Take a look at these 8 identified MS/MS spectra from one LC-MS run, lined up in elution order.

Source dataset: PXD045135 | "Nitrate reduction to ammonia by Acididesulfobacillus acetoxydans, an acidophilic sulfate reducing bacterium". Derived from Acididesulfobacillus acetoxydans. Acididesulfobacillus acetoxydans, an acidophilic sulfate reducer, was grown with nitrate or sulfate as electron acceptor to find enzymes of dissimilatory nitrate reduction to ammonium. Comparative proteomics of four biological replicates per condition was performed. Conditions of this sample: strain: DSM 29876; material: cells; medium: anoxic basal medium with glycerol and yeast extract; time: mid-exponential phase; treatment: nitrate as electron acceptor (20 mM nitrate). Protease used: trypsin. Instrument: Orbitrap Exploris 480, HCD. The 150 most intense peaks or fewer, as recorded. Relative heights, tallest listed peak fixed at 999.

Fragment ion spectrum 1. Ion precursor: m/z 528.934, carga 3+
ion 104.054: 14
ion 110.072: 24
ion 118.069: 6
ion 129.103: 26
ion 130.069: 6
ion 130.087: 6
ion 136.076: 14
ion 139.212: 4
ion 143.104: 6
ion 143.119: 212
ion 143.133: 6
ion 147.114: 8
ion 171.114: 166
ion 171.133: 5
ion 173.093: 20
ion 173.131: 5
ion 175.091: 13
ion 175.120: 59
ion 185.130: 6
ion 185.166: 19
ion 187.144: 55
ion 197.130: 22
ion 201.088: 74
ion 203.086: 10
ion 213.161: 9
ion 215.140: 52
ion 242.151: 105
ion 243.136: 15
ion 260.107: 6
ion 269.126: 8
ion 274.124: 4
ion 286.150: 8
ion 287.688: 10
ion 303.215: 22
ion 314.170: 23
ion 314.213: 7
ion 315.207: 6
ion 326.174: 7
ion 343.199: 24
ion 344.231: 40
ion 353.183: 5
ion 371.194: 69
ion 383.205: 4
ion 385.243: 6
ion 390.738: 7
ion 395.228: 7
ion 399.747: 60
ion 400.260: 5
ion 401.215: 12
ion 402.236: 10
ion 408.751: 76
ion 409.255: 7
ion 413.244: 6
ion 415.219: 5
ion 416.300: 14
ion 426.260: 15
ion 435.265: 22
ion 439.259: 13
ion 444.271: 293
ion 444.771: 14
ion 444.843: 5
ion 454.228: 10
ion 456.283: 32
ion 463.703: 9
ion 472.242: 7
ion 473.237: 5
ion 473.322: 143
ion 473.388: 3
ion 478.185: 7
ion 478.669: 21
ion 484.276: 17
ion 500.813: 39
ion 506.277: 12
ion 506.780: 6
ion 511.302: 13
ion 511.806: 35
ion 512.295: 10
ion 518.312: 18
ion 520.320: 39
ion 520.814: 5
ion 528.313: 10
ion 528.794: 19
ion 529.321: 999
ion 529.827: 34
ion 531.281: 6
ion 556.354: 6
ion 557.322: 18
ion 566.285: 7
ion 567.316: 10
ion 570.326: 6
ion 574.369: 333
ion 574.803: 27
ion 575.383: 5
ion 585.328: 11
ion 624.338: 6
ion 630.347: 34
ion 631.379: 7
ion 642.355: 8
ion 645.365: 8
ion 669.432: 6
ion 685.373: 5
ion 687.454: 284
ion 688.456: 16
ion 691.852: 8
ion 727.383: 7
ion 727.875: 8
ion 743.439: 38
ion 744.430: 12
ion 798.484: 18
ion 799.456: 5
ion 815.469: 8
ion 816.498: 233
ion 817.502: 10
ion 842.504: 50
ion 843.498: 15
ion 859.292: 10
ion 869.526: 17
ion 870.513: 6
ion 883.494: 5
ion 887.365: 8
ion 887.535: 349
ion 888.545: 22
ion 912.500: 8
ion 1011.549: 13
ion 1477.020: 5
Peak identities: imm M 104.054, imm H 110.072, imm Y 136.076, a(2) 175.091, y(1) 175.120, b(2) 203.086, b(3) 274.124, y(9)²⁺ 506.277, y(9)²⁺ isotope 506.780, y(4) 518.312, y(10)-NH3²⁺ 566.285, y(10)²⁺ 574.803, y(12)²⁺ 691.852, y(13)²⁺ 727.383, y(7) 883.494, y(9) 1011.549
Sequences that fit: {"MAAYHGADHIMVIR": "90%"}
Molecular formula: C69H109N21O18S2 | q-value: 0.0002
Apparently also in the isolation window: GLAELTGIKR, charge 2, m/z 529.33; its peaks: b(2) 171.114, b(3) 242.151, y(2) 303.215, b(4) 371.194, y(3) 416.300, y(4) 473.322, b(5) 484.276, y(5) 574.369, b(6) 585.328, y(6) 687.454, y(7) 816.498, y(8) 887.535

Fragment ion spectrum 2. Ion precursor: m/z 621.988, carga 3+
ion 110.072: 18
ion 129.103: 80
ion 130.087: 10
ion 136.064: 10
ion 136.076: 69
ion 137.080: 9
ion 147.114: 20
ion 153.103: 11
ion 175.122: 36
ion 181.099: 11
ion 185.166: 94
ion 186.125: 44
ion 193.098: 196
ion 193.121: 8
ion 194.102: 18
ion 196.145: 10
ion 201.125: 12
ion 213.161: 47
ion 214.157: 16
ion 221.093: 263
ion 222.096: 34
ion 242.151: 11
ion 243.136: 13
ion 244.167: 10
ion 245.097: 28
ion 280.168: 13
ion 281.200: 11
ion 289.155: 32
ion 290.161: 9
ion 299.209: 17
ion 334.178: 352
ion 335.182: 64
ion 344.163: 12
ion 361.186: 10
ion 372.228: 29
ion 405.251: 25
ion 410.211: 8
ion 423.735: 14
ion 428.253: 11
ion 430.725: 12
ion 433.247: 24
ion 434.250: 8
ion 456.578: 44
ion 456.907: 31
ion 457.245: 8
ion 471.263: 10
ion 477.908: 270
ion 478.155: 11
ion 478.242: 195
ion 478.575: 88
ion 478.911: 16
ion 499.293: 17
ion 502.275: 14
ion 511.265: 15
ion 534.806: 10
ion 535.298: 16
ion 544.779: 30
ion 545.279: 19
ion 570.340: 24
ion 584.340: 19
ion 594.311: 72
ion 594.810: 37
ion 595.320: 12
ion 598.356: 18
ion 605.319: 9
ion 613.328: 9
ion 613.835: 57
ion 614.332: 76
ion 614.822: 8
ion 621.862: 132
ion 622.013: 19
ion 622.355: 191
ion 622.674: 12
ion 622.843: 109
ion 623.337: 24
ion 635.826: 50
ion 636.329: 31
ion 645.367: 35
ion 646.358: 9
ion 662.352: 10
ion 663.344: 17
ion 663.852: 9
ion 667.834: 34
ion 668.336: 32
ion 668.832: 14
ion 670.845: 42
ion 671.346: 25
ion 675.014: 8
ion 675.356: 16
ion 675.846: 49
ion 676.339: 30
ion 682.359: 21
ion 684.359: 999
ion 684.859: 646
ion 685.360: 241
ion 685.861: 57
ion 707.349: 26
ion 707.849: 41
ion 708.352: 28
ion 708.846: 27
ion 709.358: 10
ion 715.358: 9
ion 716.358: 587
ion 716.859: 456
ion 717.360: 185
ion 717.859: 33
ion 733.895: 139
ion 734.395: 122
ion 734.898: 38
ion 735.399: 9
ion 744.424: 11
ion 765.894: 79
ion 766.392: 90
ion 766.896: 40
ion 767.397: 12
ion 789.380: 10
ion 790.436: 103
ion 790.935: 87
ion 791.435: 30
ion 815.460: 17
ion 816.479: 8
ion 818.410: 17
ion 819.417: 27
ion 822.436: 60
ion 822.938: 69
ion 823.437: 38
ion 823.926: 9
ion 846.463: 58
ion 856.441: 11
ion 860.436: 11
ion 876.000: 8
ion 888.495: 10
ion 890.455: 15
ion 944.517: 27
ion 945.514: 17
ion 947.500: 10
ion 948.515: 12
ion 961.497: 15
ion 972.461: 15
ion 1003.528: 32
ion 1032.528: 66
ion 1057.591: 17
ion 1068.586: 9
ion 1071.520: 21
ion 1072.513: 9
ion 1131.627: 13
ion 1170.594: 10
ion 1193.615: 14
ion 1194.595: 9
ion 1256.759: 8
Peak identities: imm Y 136.076, imm Y isotope 137.080, y(1) 175.122, y(3)²⁺ 181.099, a(2) 193.098, a(2) isotope 194.102, b(2) 221.093, b(2) isotope 222.096, b(3) 334.178, b(3) isotope 335.182, y(3)-NH3 344.163, y(3) 361.186, a(4) 405.251, y(7)²⁺ 430.725, b(4) 433.247, b(4) isotope 434.250, y(9)²⁺ 544.779, y(9)²⁺ isotope 545.279, y(10)²⁺ 594.311, y(10)²⁺ isotope 594.810, y(5)-H2O 613.328, y(11)²⁺ 667.834, y(11)²⁺ isotope 668.336, y(11)²⁺ 2nd isotope 668.832, y(12)-CH4SO²⁺ 684.359, y(12)-CH4SO²⁺ isotope 684.859, y(12)-CH4SO²⁺ 2nd isotope 685.360, y(12)-CH4SO²⁺ 3rd isotope 685.861, y(12)-H2O²⁺ 707.349, y(12)-NH3²⁺ 707.849, y(12)-NH3²⁺ isotope 708.352, y(6)-NH3 715.358, y(12)²⁺ 716.358, y(12)²⁺ isotope 716.859, y(12)²⁺ 2nd isotope 717.360, y(12)²⁺ 3rd isotope 717.859, y(13)-CH4SO²⁺ 733.895, y(13)-CH4SO²⁺ isotope 734.395, y(13)-CH4SO²⁺ 2nd isotope 734.898, y(13)-CH4SO²⁺ 3rd isotope 735.399, y(13)²⁺ 765.894, y(13)²⁺ isotope 766.392, y(13)²⁺ 2nd isotope 766.896, y(13)²⁺ 3rd isotope 767.397, y(14)-CH4SO²⁺ 790.436, y(14)-CH4SO²⁺ isotope 790.935, y(14)-CH4SO²⁺ 2nd isotope 791.435, y(14)²⁺ 822.436, y(14)²⁺ isotope 822.938, y(14)²⁺ 2nd isotope 823.437, y(7) 860.436, y(8)-NH3 972.461, b(10)-CH4SO 1068.586, y(9)-NH3 1071.520, y(10)-NH3 1170.594
Sequences that fit: {"GYLVPM[Oxidation]VVEQTNRGER": "99%"}
Molecular formula: C79H130N24O26S | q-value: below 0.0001
Apparently also in the isolation window: GKIEAVGGKVEVG, charge 2, m/z 621.86; its peaks: b(2) 186.125, b(3) 299.209, b(4) 428.253, b(5) 499.293, b(6) 598.356, y(10) 944.517, y(11) 1057.591

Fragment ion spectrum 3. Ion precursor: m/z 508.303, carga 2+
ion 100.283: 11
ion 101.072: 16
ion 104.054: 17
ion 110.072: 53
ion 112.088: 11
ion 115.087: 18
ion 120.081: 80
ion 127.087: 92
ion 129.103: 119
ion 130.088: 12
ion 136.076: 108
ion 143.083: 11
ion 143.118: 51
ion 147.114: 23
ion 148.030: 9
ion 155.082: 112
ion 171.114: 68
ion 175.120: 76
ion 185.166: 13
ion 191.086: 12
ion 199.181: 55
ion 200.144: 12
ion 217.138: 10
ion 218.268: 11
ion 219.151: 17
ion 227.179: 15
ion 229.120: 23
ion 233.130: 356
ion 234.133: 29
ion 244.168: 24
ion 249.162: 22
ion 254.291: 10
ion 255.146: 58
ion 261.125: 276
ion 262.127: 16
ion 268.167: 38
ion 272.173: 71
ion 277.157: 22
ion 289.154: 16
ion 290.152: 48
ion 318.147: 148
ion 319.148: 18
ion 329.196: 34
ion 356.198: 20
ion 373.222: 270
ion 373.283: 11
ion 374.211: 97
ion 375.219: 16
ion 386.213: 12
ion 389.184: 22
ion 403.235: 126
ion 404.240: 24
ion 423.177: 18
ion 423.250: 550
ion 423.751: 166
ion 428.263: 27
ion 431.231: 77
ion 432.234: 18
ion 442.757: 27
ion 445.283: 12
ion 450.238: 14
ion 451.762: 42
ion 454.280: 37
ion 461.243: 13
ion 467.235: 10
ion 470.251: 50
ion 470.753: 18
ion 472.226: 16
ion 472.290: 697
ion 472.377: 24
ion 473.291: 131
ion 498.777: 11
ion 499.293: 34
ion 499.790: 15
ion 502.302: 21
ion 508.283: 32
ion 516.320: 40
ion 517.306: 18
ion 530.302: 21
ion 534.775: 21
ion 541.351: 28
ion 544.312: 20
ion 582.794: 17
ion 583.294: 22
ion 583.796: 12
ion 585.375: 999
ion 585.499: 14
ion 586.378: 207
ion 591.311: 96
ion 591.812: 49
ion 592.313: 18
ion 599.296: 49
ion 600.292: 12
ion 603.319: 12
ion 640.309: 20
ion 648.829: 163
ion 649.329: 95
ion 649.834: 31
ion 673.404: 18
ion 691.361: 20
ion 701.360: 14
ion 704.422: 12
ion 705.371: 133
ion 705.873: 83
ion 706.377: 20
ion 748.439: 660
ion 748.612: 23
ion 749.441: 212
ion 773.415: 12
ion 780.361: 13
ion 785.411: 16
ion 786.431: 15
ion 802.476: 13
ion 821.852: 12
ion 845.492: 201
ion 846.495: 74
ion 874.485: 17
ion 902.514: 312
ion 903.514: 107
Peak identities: imm R-NH3 112.088, int. GP-CO 127.087, imm Y 136.076, a(2) 143.118, int. GP 155.082, b(2) 171.114, y(1) 175.120, int. PY-CO 233.130, int. PY-CO isotope 234.133, int. YL-CO 249.162, y(2)-NH3 255.146, int. PY 261.125, int. PY isotope 262.127, b(3) 268.167, y(2) 272.173, int. YL 277.157, int. GPY 318.147, int. GPY isotope 319.148, y(3)-NH3 356.198, y(3) 373.222, int. PYL 374.211, a(4) 403.235, a(4) isotope 404.240, y(7)²⁺ 423.250, y(7)²⁺ isotope 423.751, b(4) 431.231, b(4) isotope 432.234, y(8)-H2O²⁺ 442.757, y(8)²⁺ 451.762, y(4)-H2O 454.280, y(4) 472.290, y(4) isotope 473.291, parent-H2O²⁺ 499.293, parent-H2O²⁺ isotope 499.790, a(5) 516.320, b(5) 544.312, y(5) 585.375, y(5) isotope 586.378, y(6) 748.439, y(6) isotope 749.441, y(7) 845.492, y(7) isotope 846.495, y(8) 902.514, y(8) isotope 903.514
Sequences that fit: {"LGPYLVTPR": "99%"}
Molecular formula: C48H78N12O12 | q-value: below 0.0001

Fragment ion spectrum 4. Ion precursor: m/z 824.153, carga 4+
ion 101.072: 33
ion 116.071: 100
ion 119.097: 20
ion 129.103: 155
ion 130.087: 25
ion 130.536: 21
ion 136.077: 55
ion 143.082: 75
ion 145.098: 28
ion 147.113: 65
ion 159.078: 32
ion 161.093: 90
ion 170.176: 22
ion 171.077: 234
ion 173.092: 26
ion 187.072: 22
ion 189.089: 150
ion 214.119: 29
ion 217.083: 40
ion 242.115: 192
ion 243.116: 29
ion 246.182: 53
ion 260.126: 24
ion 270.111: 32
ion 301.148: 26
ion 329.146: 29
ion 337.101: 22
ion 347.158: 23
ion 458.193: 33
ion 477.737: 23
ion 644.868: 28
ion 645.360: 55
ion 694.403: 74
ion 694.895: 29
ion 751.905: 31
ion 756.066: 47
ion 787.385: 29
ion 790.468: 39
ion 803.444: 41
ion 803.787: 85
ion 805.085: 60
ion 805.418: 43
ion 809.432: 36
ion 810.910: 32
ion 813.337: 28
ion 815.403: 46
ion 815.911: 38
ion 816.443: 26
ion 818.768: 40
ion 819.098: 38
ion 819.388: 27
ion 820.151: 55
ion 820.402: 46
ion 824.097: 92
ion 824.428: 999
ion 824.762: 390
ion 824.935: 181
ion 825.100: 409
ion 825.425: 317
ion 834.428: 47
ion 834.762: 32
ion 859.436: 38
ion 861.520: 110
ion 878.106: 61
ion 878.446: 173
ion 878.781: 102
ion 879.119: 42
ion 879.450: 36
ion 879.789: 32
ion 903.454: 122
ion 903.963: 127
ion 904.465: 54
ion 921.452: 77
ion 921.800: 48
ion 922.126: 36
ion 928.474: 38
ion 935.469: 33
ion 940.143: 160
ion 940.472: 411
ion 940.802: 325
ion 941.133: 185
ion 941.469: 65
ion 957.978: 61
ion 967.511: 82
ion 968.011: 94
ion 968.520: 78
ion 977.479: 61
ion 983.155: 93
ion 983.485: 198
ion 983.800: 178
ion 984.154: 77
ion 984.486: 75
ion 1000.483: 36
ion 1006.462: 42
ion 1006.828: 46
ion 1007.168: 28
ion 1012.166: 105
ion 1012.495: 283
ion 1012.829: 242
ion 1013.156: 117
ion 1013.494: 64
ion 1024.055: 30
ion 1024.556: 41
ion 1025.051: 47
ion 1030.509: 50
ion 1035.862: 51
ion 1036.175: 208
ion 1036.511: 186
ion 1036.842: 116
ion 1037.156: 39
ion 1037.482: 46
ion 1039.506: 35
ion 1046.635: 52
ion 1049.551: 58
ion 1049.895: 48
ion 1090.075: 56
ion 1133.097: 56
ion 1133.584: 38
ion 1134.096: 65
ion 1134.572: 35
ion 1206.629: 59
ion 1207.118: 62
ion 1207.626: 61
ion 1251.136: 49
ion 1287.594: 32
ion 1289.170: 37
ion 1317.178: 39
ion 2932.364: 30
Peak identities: imm Q 101.072, y(1)-H2O 129.103, y(1)-NH3 130.087, imm Y 136.077, y(1) 147.113, a(2) 161.093, b(2)-H2O 171.077, b(2) 189.089, b(3)-H2O 242.115, y(2) 246.182, b(3) 260.126, b(4)-H2O 329.146, b(4) 347.158, b(5)-H2O 458.193, y(13)²⁺ 644.868, y(14)²⁺ 694.403, y(15)²⁺ 751.905, y(8) 790.468, y(16)²⁺ 809.432, y(9) 861.520, y(25)³⁺ 878.106, y(25)³⁺ isotope 878.446, y(25)³⁺ 2nd isotope 878.781, y(25)³⁺ 3rd isotope 879.119, y(18)²⁺ 903.454, y(18)²⁺ isotope 903.963, y(18)²⁺ 2nd isotope 904.465, y(27)³⁺ 940.143, y(27)³⁺ isotope 940.472, y(27)³⁺ 2nd isotope 940.802, y(27)³⁺ 3rd isotope 941.133, y(19)²⁺ 967.511, y(19)²⁺ isotope 968.011, y(19)²⁺ 2nd isotope 968.520, y(28)³⁺ 983.155, y(28)³⁺ isotope 983.485, b(29)³⁺ 983.800, y(29)³⁺ 1012.166, y(29)³⁺ isotope 1012.495, y(29)³⁺ 2nd isotope 1012.829, y(29)³⁺ 3rd isotope 1013.156, y(20)²⁺ 1024.055, y(20)²⁺ isotope 1024.556, y(20)²⁺ 2nd isotope 1025.051, y(30)³⁺ 1035.862, y(11) 1046.635, y(22)²⁺ 1133.097, y(23)²⁺ 1206.629, b(29)-NH3 2932.364
Sequences that fit: {"STASEGEGYFSMIKGMDDVNQGKATTVSGVVK": "99%"}
Molecular formula: C139H225N37O51S2 | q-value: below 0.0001

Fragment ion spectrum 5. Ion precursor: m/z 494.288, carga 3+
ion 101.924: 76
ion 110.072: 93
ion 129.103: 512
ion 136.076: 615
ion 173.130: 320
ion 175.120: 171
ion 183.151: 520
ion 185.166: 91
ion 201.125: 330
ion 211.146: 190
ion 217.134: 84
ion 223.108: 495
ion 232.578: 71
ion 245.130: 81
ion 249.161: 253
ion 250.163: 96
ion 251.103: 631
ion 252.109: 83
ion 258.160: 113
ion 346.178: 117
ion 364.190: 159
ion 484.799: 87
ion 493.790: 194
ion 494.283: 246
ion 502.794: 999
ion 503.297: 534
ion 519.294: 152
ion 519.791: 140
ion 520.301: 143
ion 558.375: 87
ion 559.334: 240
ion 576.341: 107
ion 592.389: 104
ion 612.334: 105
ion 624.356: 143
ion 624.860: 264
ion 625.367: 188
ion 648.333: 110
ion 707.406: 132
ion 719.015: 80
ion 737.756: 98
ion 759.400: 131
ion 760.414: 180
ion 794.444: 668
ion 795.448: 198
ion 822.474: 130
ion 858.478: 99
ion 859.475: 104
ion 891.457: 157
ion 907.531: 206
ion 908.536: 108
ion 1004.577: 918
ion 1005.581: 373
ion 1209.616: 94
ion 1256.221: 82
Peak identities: y(1)-H2O 129.103, imm Y 136.076, a(2) 173.130, int. LP-CO 183.151, b(2) 201.125, int. LP 211.146, int. SY-CO 223.108, int. SY 251.103, int. SY isotope 252.109, b(3)-H2O 346.178, b(3) 364.190, y(9)²⁺ 502.794, y(9)²⁺ isotope 503.297, y(10)²⁺ 559.334, y(5) 592.389, y(6) 707.406, y(7) 794.444, y(7) isotope 795.448, y(8) 907.531, y(8) isotope 908.536, y(9) 1004.577, y(9) isotope 1005.581
Sequences that fit: {"ISYLPLSDAFKVK": "99%"}
Molecular formula: C71H113N15O19 | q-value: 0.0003

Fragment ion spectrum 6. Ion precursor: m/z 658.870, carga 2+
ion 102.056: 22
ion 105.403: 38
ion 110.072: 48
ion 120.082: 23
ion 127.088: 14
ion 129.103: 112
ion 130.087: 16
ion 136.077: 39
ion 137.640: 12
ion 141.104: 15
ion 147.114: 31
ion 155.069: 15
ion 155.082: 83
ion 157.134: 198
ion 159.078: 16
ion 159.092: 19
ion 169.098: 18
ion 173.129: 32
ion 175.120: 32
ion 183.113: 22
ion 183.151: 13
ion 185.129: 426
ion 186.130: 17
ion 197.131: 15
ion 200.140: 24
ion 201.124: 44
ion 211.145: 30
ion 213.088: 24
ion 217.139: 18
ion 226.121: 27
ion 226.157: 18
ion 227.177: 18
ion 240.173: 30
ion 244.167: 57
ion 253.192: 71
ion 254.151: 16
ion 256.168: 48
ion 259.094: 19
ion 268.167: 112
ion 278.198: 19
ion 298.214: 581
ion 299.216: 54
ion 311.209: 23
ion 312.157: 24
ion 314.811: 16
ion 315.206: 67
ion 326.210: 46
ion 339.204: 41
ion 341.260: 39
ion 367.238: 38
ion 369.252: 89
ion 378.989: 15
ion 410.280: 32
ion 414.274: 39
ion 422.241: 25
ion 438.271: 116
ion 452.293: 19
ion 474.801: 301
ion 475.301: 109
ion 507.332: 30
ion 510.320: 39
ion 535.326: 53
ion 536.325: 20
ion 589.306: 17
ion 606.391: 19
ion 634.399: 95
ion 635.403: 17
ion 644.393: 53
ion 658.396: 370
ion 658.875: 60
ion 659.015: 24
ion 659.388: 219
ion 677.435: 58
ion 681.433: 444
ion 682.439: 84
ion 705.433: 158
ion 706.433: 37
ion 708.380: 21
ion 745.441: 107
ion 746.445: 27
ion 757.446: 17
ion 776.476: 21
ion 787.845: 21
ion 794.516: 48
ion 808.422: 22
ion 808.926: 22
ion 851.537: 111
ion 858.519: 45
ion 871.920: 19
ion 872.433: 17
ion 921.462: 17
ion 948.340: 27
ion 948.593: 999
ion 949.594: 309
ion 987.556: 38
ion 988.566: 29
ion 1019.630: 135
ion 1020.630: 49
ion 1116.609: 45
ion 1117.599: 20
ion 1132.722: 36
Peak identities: imm E 102.056, imm W 159.092, a(2) 173.129, y(1) 175.120, b(2)-H2O 183.113, b(2) 201.124, b(3)-H2O 312.157, y(5) 644.393, y(6) 745.441, y(6) isotope 746.445, y(7) 858.519, y(8) 987.556, y(8) isotope 988.566, y(9) 1116.609
Sequences that fit: {"VTEEITGIWIR": "90%"}
Molecular formula: C60H97N15O18 | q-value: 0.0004
Apparently also in the isolation window: ALLAPGLPGIVAPK, charge 2, m/z 658.92; its peaks: y(1) 147.114, b(2) 185.129, y(2) 244.167, b(3) 298.214, y(3) 315.206, b(4) 369.252, y(4) 414.274, y(7) 681.433, y(8) 794.516, y(9) 851.537, y(10) 948.593, y(11) 1019.630

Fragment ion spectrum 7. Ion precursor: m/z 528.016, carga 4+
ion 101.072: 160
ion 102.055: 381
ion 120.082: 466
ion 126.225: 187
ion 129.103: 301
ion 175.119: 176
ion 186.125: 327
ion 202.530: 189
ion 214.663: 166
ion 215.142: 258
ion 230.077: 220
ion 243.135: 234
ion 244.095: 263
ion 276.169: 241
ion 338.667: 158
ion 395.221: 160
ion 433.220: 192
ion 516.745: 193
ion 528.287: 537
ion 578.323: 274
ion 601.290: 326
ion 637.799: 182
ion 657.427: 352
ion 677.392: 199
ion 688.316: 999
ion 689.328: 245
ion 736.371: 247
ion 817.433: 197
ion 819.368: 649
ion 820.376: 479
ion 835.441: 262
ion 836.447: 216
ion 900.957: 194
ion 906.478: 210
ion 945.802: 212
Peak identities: imm E 102.055, imm F 120.082, y(1) 175.119, b(3)-H2O²⁺ 186.125, int. LE-CO 215.142, int. LE 243.135, int. EN 244.095, y(2) 276.169, y(3)-H2O 395.221, y(9)²⁺ 516.745, y(5) 601.290, y(11)²⁺ 637.799, y(6) 688.316, b(6) 736.371, b(7)-H2O 817.433, y(7) 819.368, y(7) isotope 820.376, b(7) 835.441, b(7) isotope 836.447
Sequences that fit: {"LFKDMTVLENVMSGMHTR": "90%"}
Molecular formula: C90H149N25O27S3 | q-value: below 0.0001

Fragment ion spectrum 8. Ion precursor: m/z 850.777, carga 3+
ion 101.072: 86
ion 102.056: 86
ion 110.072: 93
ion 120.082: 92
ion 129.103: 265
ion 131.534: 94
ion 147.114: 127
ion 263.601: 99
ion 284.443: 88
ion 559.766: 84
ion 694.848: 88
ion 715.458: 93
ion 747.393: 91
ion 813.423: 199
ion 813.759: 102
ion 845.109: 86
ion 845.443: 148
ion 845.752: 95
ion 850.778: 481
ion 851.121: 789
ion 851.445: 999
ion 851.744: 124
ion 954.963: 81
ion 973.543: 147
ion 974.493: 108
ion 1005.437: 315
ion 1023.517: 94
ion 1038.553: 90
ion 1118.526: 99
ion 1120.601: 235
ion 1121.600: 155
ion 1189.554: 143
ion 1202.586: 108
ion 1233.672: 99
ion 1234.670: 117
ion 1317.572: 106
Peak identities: imm Q 101.072, a(1) 102.056, imm F 120.082, y(1)-H2O 129.103, y(1) 147.114, b(10)²⁺ 559.766, y(6) 715.458, parent-NH3³⁺ 845.109, parent-NH3³⁺ isotope 845.443, parent³⁺ 850.778, y(8) 973.543, b(9) 1005.437, b(10) 1118.526, y(9) 1120.601, y(9) isotope 1121.600, b(11) 1189.554, b(21)²⁺ 1202.586, y(10) 1233.672, y(10) isotope 1234.670
Sequences that fit: {"EARAEGFEDIAQLFEEVARIEK": "90%"}
Molecular formula: C112H176N30O38 | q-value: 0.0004